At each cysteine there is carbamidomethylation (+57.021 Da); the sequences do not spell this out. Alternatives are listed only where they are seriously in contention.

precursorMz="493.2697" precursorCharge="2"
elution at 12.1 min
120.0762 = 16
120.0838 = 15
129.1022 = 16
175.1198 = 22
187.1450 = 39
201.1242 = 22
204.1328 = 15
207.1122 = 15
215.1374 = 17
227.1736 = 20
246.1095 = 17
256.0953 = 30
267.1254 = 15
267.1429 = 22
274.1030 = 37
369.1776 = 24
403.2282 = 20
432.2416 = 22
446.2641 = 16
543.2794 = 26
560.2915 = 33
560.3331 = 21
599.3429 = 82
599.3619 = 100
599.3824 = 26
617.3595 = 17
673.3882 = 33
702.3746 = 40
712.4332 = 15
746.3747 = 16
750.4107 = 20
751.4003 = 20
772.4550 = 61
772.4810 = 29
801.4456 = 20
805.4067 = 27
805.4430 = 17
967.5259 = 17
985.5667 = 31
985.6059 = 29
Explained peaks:
175.1198	y1
246.1095	a3
256.0953	b3-H2O
274.1030	b3
369.1776	b4-H2O
403.2282	y3
599.3429	y5
712.4332	y6
Possible peptides:
1. DGTLPVLDR	99%
Elemental formula: C42H72N12O15
Precursor mass error: +0.8 ppm
Explained intensity: 23%
Backbone bonds with an ion: 4 of 8
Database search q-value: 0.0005

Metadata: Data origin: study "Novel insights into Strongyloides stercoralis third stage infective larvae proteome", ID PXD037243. The sample was obtained from Strongyloides stercoralis. Conditions of this sample: material: infective third-stage larvae (iL3); time: 3 days agar plate culture; extract: RapiGest SF in TEAB lysate, tryptic digest. Proteins were proteolysed with trypsin. Run on TripleTOF 5600.